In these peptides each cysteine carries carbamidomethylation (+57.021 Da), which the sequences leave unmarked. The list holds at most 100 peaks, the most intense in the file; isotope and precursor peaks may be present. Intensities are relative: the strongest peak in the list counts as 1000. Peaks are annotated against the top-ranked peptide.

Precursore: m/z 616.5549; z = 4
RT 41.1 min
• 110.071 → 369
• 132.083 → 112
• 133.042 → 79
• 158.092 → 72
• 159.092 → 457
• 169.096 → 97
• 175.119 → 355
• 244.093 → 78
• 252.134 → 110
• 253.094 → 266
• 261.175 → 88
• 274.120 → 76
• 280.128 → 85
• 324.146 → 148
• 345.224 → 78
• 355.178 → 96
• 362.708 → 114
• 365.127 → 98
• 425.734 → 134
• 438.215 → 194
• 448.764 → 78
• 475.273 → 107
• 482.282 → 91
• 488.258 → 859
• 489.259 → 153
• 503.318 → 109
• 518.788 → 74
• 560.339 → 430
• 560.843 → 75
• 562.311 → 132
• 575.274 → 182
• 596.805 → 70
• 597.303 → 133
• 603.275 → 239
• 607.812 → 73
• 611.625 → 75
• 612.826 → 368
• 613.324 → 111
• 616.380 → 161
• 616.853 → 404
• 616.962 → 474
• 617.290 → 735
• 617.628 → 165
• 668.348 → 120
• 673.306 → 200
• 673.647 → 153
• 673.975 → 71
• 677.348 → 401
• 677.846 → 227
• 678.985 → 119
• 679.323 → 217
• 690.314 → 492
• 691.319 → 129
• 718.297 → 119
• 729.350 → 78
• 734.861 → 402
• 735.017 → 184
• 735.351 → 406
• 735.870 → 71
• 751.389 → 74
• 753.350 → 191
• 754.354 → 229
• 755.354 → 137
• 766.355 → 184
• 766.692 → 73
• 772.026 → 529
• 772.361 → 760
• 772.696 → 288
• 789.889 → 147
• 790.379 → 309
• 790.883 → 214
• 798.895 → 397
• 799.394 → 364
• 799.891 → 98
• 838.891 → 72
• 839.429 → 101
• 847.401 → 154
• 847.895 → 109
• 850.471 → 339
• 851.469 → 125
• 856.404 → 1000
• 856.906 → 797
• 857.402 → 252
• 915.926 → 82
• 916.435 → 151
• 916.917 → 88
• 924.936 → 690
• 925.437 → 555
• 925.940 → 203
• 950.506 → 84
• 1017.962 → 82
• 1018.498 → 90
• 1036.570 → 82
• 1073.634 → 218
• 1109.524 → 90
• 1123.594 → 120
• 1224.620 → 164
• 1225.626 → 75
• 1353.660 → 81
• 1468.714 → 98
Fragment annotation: imm(H) = 110.071 | y1-17 = 158.092 | imm(W) = 159.092 | internal PA = 169.096 | y1 = 175.119 | internal DQ = 244.093 | internal HD = 253.094 | b2 = 261.175 | internal WH = 324.146 | internal PAW = 355.178 | y9^2 = 425.734 | y10^2 = 475.273 | y6 = 488.258 | y6+i = 489.259 | y11^2 = 518.788 | y12^2 = 562.311 | y7 = 603.275 | y13^2 = 612.826 | y13^2+i = 613.324 | y14-18^2 = 668.348 | y14^2 = 677.348 | y14^2+i = 677.846 | y19^3 = 678.985 | y19^3+i = 679.323 | y8 = 690.314 | y8+i = 691.319 | y15^2 = 734.861 | y21^3 = 735.017 | y21^3+i = 735.351 | y16-18^2 = 789.889 | y16-17^2 = 790.379 | y16-17^2+i = 790.883 | y16^2 = 798.895 | y16^2+i = 799.394 | y16^2+2i = 799.891 | y17-18^2 = 847.401 | y17-18^2+i = 847.895 | y9 = 850.471 | y9+i = 851.469 | y17^2 = 856.404 | y17^2+i = 856.906 | y17^2+2i = 857.402 | y18-18^2 = 915.926 | y18-17^2 = 916.435 | y18^2 = 924.936 | y18^2+i = 925.437 | y18^2+2i = 925.940 | y19^2 = 1017.962 | y11 = 1036.570 | b21^2 = 1109.524 | y12 = 1123.594 | y15 = 1468.714
Peptide: (+32.06)-VEPAWHDQDETSSVK(+32.06)SDGAGGAR
P(correct): 90%
Mods: a deuterated dimethyl label on the N-terminus and a deuterated dimethyl label on K15
Molecular formula: C103H151[2H]8N31O39
Share of listed intensity explained: 62%
Cleavages seen: 17 of 22
From protein: La-related protein 1 (Larp1, Q6ZQ58)
Protein positions: 287-309
Species: Mus musculus
Observed mass: 2462.190 Da
Order taken from the database: V1-E2, P3-A4, G18-G21

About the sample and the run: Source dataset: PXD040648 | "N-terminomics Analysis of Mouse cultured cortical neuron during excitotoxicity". Taxonomy: Mus musculus. The sample: strain: C57BL/6; material: primary cortical neurons (embryonic, 7 days in vitro); medium: neurobasal medium with B27; extract: N-terminal peptide enrichment (TAILS); fraction: fraction 2. The digesting enzyme was trypsin. The mass spectrometer used was LTQ Orbitrap, with HCD as the fragmentation method.